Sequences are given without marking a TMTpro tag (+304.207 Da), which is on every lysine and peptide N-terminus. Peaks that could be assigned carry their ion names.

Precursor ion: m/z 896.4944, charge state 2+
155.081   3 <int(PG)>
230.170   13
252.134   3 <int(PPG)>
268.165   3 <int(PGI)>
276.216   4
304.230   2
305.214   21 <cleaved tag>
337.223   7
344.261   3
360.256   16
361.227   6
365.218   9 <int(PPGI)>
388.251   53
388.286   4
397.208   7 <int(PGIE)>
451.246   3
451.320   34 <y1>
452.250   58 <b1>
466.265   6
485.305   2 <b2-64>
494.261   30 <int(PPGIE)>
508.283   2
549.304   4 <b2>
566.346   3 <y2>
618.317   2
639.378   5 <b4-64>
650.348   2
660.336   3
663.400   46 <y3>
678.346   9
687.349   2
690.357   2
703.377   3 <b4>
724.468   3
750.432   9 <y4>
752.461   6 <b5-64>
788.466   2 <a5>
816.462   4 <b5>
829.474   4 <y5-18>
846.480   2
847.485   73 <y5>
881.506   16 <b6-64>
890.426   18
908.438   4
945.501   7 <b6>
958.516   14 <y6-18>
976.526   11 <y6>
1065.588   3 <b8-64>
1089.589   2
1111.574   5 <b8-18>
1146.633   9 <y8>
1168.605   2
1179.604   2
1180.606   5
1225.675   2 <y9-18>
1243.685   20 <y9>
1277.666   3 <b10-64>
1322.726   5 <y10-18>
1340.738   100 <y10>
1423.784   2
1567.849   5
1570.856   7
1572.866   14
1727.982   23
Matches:
1) M[Oxidation]PPGIEPSPDK, 0.99
Modified residues: oxidation on M1
Molecular formula: C67[13C]14H132N14[15N]4O24S
Theoretical neutral mass: 1790.9734 Da
Error: +0.5 ppm
Intensity explained: 70%
Backbone bonds with an ion: 10 of 10

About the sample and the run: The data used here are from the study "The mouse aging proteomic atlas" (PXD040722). Sample: Mus musculus. Tissue pulverised in liquid nitrogen; whole-tissue lysate in Laemmli buffer or low-soluble fraction after SDS/water washes; S-Trap trypsin digestion, TMT16plex labelling, high-pH RP fractionation; nano-LC C18 on Orbitrap Fusion Lumos, positive DDA. Conditions of this sample: strain: C57BL/6J; genotype: wild type; mixed in run: ages 6, 15, 24 and 30 months. The peptides result from digestion with trypsin. What were the spectra measured on? Orbitrap Fusion Lumos.